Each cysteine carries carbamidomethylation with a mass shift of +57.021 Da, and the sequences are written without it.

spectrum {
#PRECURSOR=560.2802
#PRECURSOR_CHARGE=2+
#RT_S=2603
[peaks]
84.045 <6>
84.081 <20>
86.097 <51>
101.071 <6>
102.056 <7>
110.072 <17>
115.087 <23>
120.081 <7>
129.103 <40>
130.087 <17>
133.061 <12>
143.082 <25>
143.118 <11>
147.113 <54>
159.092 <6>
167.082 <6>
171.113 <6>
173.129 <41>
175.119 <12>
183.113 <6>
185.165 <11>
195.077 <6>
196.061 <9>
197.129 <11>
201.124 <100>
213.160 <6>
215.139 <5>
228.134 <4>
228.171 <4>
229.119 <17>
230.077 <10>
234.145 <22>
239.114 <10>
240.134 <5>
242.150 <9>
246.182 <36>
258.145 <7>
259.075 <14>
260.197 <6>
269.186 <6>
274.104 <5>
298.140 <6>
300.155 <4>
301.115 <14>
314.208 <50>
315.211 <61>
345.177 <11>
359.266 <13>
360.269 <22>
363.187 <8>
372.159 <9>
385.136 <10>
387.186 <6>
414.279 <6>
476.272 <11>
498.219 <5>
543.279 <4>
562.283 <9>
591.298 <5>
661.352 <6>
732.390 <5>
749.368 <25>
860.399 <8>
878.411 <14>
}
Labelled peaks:
y1 147.113
y2 234.145
y3 363.187
y4 476.272
y5 591.298
y7 749.368
y8 878.411
b2 143.082
b3 242.150
y1-H2O 129.103
y1-NH3 130.087
y3-H2O 345.177
y8-H2O 860.399
a2 115.087
int(GTD) 274.104
int(AVE) 300.155
int(VEGT) 387.186
immonium E-H2O 84.045
immonium K-NH3 84.081
immonium L/I 86.097
immonium E 102.056
ID: AAVEGTDLESK, high
Elemental formula: C46H78N12O20 | Backbone bonds with an ion: 8 of 10 | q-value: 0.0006 | Source protein: Superoxide dismutase [Mn/Fe] 1 (sodA, P0A0J1) | Location: 41-51 | Specificity: one end was not made by the enzyme | Order not shown by the fragments: G5-T6

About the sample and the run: organism=Staphylococcus aureus. Sample details: strain: SA191REV (sequence type 239); material: cells; medium: LB. Proteolytic enzyme: trypsin. Instrument: Q Exactive HF.